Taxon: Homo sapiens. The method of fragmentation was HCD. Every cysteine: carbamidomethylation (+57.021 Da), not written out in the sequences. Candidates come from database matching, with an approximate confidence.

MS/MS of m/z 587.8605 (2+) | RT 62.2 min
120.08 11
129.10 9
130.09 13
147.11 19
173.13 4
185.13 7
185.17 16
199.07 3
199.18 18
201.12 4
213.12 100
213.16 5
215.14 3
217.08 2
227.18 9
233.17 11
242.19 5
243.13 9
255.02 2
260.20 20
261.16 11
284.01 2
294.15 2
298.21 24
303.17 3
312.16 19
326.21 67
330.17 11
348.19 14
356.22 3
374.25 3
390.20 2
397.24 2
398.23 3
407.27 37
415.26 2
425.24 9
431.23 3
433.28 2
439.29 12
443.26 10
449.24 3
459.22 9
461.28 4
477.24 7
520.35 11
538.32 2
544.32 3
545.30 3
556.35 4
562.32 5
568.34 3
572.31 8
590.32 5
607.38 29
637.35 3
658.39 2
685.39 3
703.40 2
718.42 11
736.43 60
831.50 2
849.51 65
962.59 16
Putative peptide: (ac)-AVILESIFLK (99%)
Mass error: +4.7 ppm
Explained intensity: 88%
Bonds covered: 8 of 9
Source protein: Tyrosine-protein kinase BTK (BTK, Q06187)
Organism: Homo sapiens
Measured neutral mass: 1173.706 Da
Order not fixed by the main ion series: A1-V2
Identified fragments: 120.08 (immonium F) | 129.10 (y1-18) | 130.09 (y1-17) | 147.11 (y1) | 173.13 (internal-SI-28) | 185.13 (a2) | 185.17 (internal-VI-28) | 199.07 (internal-ES-18) | 199.18 (internal-IL-28) | 201.12 (internal-SI) | 213.12 (b2) | 213.16 (internal-VI) | 215.14 (internal-LE-28) | 217.08 (internal-ES) | 227.18 (internal-IL) | 233.17 (internal-IF-28) | 242.19 (y2-18) | 243.13 (internal-LE) | 260.20 (y2) | 261.16 (internal-IF) | 298.21 (a3) | 312.16 (internal-LES-18) | 326.21 (b3) | 330.17 (internal-LES) | 348.19 (internal-SIF) | 356.22 (internal-ILE) | 374.25 (internal-IFL) | 407.27 (y3) | 439.29 (b4) | 461.28 (internal-SIFL) | 477.24 (internal-ESIF) | 520.35 (y4) | 568.34 (b5) | 607.38 (y5) | 637.35 (b6-18) | 718.42 (y6-18) | 736.43 (y6) | 831.50 (y7-18) | 849.51 (y7) | 962.59 (y8)